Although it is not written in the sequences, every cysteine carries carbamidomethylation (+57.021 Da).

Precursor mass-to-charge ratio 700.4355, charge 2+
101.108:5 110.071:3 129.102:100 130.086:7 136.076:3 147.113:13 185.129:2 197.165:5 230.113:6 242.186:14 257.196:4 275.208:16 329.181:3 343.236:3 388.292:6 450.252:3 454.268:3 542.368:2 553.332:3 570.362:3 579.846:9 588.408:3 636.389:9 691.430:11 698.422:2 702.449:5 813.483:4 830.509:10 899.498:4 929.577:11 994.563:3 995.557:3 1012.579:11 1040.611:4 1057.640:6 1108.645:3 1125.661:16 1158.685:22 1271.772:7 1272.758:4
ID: KLTQVQNSLLKK
Estimated confidence: 0.99
Mods: none
Theoretical neutral mass: 1398.8558 Da
Precursor error: +0.4 ppm
Explained intensity: 95%
Protein: Polyamine-modulated factor 1-binding protein 1 (PMFBP1, Q8TBY8)
Protein positions: 416-427
Precursor neutral mass: 1398.856 Da
Residues whose order the peaks leave open: none
Fragment matches: 129.10 is y_1-18 | 1158.69 is y_10 | 275.21 is y_2 | 1125.66 is b_10 | 242.19 is b_2 | 147.11 is y_1 | 929.58 is y_8 | 691.43 is parent-18^2 | 1012.58 is b_9 | 830.51 is y_7 | 579.85 is y_10^2 | 636.39 is y_11^2 | 1271.77 is y_11 | 130.09 is y_1-17 | 388.29 is y_3 | 1057.64 is y_9 | 230.11 is internal-TQ | 101.11 is a_1 | 702.45 is y_6 | 257.20 is y_2-18 | 813.48 is y_7-17 | 899.50 is b_8 | 1040.61 is y_9-17 | 570.36 is b_5 | 343.24 is b_3 | 995.56 is b_9-17 | 329.18 is internal-TQV | 450.25 is b_8^2 | 454.27 is b_4-17 | 994.56 is b_9-18 | 553.33 is b_5-17 | 588.41 is y_5 | 1108.65 is b_10-17 | 698.42 is b_6 | 542.37 is a_5

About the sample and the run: The sample comes from Homo sapiens. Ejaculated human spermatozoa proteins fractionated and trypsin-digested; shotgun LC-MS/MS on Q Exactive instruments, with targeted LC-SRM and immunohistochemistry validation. Sample conditions: material: ejaculated spermatozoa. Proteolytic enzyme: trypsin. Fragmented by HCD.